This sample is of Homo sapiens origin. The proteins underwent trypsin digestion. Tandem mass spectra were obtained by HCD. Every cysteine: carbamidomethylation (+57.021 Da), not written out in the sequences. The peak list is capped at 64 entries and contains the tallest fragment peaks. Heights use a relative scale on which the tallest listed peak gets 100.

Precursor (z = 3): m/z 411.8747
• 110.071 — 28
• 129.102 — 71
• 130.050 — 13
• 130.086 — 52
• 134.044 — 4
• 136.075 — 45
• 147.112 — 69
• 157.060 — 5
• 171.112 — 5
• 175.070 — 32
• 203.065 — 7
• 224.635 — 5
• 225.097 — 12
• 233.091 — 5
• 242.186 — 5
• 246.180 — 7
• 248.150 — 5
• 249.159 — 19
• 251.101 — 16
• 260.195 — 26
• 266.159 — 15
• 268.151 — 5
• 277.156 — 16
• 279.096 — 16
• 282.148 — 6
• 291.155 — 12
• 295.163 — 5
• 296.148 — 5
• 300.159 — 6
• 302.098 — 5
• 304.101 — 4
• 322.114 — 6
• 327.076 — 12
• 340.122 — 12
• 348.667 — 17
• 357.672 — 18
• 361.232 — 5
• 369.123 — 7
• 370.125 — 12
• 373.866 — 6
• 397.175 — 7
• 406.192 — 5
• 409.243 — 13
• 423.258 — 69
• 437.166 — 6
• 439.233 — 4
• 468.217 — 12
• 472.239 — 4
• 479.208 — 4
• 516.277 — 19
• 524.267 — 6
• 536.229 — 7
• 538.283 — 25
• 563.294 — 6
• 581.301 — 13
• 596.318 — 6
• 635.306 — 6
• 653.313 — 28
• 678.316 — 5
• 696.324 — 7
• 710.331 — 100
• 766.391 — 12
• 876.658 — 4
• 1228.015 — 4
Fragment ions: imm. H at 110.071, y1-H2O at 129.102, y1-NH3 at 130.086, imm. Y at 136.075, y1 at 147.112, a2 at 175.070, b2 at 203.065, int. SH at 225.097, y2-H2O at 242.186, int. N[Deamidated]Y-CO at 251.101, y2 at 260.195, int. HK at 266.159, int. N[Deamidated]Y at 279.096, b5-H2O(2+) at 282.148, b5(2+) at 291.155, b3-H2O at 322.114, b3 at 340.122, b6(2+) at 348.667, b7-H2O(2+) at 397.175, precursor-NH3(3+) at 406.192, y3 at 423.258, y7-NH3(2+) at 439.233, b4 at 468.217, int. KIDN[Deamidated] at 472.239, y8(2+) at 516.277, y4 at 538.283, b5-H2O at 563.294, b5 at 581.301, y5-H2O at 635.306, y5 at 653.313, b6-H2O at 678.316, b6 at 696.324, y6 at 766.391
Assignment: DSHKIDN[Deamidated]YLK
Estimated probability: 0.99
Mods: deamidation on N7
Share of listed intensity explained: 67%
Protein match: Prolactin (PRL, P01236)
Protein positions: 206-215
Neutral mass: 1232.602 Da